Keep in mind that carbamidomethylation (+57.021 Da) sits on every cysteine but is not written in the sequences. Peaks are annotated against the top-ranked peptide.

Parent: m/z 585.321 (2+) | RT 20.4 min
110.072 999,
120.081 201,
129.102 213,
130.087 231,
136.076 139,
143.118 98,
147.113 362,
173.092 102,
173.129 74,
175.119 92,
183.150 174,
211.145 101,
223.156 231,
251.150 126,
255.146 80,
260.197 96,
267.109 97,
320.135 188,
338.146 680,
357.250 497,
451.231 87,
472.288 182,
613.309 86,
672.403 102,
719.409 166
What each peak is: imm(H) at 110.072, imm(F) at 120.081, y1-H2O at 129.102, y1-NH3 at 130.087, y1 at 147.113, a2 at 173.092, int PL-CO at 183.150, int PL at 211.145, int HI-CO at 223.156, int HI at 251.150, y2 at 260.197, int EH at 267.109, b3-H2O at 320.135, b3 at 338.146, y3 at 357.250, b4 at 451.231, y7 at 719.409
Rank 1: AEHIAGSFPLK
Probability: 99%
Runners-up: none in contention
Modified residues: none; Monoisotopic mass: 1168.6241 Da; Cleavages seen: 5 of 10; Order not fixed by the main ion series: A1-H3, A5-F8

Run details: Protease used: trypsin. Source instrument: Q Exactive.